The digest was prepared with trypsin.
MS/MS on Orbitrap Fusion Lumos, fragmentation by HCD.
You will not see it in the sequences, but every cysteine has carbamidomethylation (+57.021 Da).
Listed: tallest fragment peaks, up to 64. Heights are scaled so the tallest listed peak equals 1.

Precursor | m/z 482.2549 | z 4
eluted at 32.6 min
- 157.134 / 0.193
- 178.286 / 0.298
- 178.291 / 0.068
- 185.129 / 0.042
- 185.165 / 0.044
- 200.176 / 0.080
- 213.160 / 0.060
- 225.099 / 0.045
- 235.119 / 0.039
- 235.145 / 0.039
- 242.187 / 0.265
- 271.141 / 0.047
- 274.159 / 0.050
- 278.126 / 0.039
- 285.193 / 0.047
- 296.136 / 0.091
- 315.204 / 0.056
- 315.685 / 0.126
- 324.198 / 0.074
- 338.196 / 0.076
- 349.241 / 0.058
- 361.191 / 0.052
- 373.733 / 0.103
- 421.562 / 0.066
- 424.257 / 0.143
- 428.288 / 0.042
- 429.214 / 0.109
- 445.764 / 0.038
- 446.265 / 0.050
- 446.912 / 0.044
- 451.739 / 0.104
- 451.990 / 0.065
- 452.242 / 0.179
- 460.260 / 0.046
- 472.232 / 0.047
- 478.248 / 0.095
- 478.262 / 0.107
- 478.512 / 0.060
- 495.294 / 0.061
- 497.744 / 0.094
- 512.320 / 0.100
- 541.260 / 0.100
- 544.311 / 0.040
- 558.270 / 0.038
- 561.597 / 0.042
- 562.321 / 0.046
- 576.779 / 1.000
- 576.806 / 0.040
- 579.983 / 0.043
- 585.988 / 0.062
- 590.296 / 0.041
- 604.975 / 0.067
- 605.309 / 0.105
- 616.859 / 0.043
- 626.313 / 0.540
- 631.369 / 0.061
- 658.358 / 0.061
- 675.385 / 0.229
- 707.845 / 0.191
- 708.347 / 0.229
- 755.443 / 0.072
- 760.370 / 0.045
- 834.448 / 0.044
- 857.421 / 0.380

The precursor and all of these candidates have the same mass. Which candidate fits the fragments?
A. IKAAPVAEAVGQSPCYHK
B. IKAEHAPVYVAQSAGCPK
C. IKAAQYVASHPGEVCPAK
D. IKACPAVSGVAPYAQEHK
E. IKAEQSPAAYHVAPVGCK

C fits best.

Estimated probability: 0.99
Peak labels: int(SH) = 225.099, int(HP) = 235.119, b2 = 242.187, int(AAQ) = 271.141, int(ASH-H2O) = 278.126, int(ASH) = 296.136, y3 = 315.204, b6(2+) = 338.196, y8(2+) = 429.214, y13(3+) = 472.232, b5-NH3 = 495.294, y9(2+) = 497.744, b5 = 512.320, y10(2+) = 541.260, y11(2+) = 576.779, y17(3+) = 604.975, y17(3+) 13C = 605.309, y12(2+) = 626.313, b6-NH3 = 658.358, b6 = 675.385, y13(2+) = 707.845, y13(2+) 13C = 708.347, y7 = 760.370, y8 = 857.421